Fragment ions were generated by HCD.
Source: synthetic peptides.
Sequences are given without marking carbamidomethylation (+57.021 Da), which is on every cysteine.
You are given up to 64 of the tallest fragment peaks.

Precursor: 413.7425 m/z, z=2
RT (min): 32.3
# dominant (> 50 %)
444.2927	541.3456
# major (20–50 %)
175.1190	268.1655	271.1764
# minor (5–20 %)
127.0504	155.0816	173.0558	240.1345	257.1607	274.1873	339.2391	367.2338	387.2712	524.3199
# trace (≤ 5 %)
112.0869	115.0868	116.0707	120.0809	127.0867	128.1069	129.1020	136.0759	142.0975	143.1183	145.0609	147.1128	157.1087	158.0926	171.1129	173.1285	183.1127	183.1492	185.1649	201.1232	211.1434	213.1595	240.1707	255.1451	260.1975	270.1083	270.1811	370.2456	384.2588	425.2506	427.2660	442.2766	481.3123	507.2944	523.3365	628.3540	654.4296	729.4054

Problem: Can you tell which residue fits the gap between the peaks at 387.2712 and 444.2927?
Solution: Taking the difference yields 57.0215, in agreement with glycine (G), residue mass 57.0215.

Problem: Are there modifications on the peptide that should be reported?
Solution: Negative.

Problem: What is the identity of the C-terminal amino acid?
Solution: R, that is, arginine.

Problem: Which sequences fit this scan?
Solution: GDLPGLVR (almost certain, 99%)

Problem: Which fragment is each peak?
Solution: 175.1190 [y1]; 274.1873 [y2]; 387.2712 [y3]; 444.2927 [y4]; 541.3456 [y5]; 271.1764 [y5^2+]; 654.4296 [y6]; 173.0558 [b2]; 157.1087 [y1-H2O]; 158.0926 [y1-NH3]; 257.1607 [y2-NH3]; 370.2456 [y3-NH3]; 427.2660 [y4-NH3]; 524.3199 [y5-NH3]; 145.0609 [a2]; 127.0867 [internal PG-CO]; 143.1183 [internal GL-CO]; 155.0816 [internal PG]; 171.1129 [internal GL]; 183.1492 [internal LP-CO]; 185.1649 [internal LV-CO]; 211.1434 [internal LP]; 213.1595 [internal LV]; 268.1655 [internal LPG]; 270.1811 [internal GLV]; 367.2338 [internal PGLV]; 112.0869 [Imm-R-NH3]

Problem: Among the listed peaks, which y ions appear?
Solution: y1, y2, y3, y4, y5 and y6.